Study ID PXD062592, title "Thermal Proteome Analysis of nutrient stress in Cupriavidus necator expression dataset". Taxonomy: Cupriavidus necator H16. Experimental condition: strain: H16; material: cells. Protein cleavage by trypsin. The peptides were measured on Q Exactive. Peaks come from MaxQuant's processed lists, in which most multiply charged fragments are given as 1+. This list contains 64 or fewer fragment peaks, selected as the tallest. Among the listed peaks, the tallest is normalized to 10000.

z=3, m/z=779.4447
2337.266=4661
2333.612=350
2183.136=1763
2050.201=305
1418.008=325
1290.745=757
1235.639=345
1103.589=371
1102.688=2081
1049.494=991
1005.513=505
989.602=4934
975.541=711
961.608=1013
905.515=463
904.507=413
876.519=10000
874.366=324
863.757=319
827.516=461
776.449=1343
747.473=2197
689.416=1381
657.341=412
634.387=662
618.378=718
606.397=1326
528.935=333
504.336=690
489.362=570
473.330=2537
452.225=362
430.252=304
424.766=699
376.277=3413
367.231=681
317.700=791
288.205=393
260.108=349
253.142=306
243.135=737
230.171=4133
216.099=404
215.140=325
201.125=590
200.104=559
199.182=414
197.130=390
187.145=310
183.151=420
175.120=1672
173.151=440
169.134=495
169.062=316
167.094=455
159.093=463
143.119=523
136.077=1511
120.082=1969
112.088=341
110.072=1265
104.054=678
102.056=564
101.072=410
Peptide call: (tmt)-HGPILEIIMGAAQSANQK(tmt) (near certain, 99%)
Modified residues: a TMT 6/10/11-plex tag on the N-terminus and a TMT 6/10/11-plex tag on K18 | Chemical formula: C97[13C]8H176N26[15N]2O29S | Bonds covered: 14 of 17 | Neutral mass: 2335.312 Da
Fragment annotation:
376.277	y1 +K(tmt)
504.336	y2 +Q
618.378	y3 +N
689.416	y4 +A
776.449	y5 +S
904.507	y6 +Q
975.541	y7 +A
367.231	b1 +(tmt)-H
634.387	b4 +GPI
317.700	b4 2+
747.473	b5 +L
876.519	b6 +E
989.602	b7 +I
1102.688	b8 +I
1290.745	b10 +MG
606.397	a4
961.608	a7
200.104	int(AQ)
215.140	int(LE-CO)
216.099	int(QS)
243.135	int(LE)
260.108	int(MGA)
101.072	imm(Q)
102.056	imm(E)
104.054	imm(M)
110.072	imm(H)
230.171	intact tag
905.515	y6 13C